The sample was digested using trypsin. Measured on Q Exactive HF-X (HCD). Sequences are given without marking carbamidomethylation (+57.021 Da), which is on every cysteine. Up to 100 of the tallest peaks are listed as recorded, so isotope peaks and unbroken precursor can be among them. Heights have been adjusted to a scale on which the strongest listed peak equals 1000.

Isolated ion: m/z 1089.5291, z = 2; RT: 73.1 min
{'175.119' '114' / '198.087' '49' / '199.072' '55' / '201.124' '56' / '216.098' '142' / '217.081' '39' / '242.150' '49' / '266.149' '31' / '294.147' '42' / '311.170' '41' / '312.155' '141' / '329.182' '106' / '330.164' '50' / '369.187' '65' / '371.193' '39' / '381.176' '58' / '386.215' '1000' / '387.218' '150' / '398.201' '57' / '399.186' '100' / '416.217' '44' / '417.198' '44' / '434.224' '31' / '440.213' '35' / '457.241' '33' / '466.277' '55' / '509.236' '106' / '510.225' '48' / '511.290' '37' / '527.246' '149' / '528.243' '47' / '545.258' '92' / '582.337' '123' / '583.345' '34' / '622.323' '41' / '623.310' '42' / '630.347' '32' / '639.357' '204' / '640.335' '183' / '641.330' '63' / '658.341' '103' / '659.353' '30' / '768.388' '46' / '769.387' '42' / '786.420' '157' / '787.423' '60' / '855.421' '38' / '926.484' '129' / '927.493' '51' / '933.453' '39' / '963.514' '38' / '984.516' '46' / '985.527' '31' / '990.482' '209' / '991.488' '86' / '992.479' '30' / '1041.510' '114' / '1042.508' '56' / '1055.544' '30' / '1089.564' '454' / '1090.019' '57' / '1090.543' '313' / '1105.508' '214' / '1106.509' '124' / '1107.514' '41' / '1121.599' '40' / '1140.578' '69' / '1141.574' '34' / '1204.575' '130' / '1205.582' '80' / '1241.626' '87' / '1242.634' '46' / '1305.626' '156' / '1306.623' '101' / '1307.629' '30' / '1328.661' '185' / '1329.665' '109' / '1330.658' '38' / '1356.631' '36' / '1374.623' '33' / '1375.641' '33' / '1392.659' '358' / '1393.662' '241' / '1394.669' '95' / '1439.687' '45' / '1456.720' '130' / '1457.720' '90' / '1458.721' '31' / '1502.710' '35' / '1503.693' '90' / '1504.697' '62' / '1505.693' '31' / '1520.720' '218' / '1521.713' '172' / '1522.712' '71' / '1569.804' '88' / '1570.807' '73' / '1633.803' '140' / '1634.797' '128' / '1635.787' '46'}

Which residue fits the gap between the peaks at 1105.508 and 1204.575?
The observed gap, 99.067, agrees with the residue mass of valine (V), 99.068.

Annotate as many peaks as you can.
175.119: y1 | 386.215: y3 | 582.337: y5 | 639.357: y6 | 786.420: y7 | 933.453: y8 | 990.482: y9 | 1105.508: y10 | 1204.575: y11 | 1305.626: y12 | 1520.720: y14 | 1633.803: y15 | 217.081: b2 | 330.164: b3 | 417.198: b4 | 545.258: b5 | 658.341: b6 | 369.187: y3-17 | 622.323: y6-17 | 926.484: y9-64 | 1041.510: y10-64 | 1140.578: y11-64 | 1241.626: y12-64 | 1328.661: y13-64 | 1456.720: y14-64 | 1502.710: y14-18 | 1503.693: y14-17 | 1569.804: y15-64 | 199.072: b2-18 | 312.155: b3-18 | 399.186: b4-18 | 527.246: b5-18 | 640.335: b6-18 | 768.388: b7-18 | 855.421: b8-18 | 1055.544: b10-18 | 1374.623: b13-18 | 630.347: a6 | 198.087: SQ-18 internal | 201.124: SL internal | 216.098: SQ internal | 242.150: QL internal | 311.170: VPN internal | 329.182: LSQ internal | 416.217: SLSQ internal | 457.241: SQLQ internal | 387.218: y3 isotope | 583.345: y5 isotope | 769.387: b7-18 isotope | 787.423: y7 isotope | 927.493: y9-64 isotope | 991.488: y9 isotope | 1042.508: y10-64 isotope | 1106.509: y10 isotope | 1107.514: y10 2nd isotope | 1141.574: y11-64 isotope | 1205.582: y11 isotope | 1242.634: y12-64 isotope | 1306.623: y12 isotope | 1307.629: y12 2nd isotope | 1329.665: y13-64 isotope | 1330.658: y13-64 2nd isotope | 1457.720: y14-64 isotope | 1458.721: y14-64 2nd isotope | 1504.697: y14-17 isotope | 1505.693: y14-17 2nd isotope | 1521.713: y14 isotope | 1522.712: y14 2nd isotope | 1570.807: y15-64 isotope | 1634.797: y15 isotope | 1635.787: y15 2nd isotope

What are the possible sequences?
ESLSQLQSTVDGM[Oxidation]FGPVPNR, probability 99%

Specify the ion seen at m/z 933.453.
The identity of the m/z 933.453 peak is y8: the last 8 residues (MFGPVPNR), charge 1+.

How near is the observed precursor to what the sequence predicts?
The theoretical m/z is 1089.5284, which gives an error of +0.6 ppm.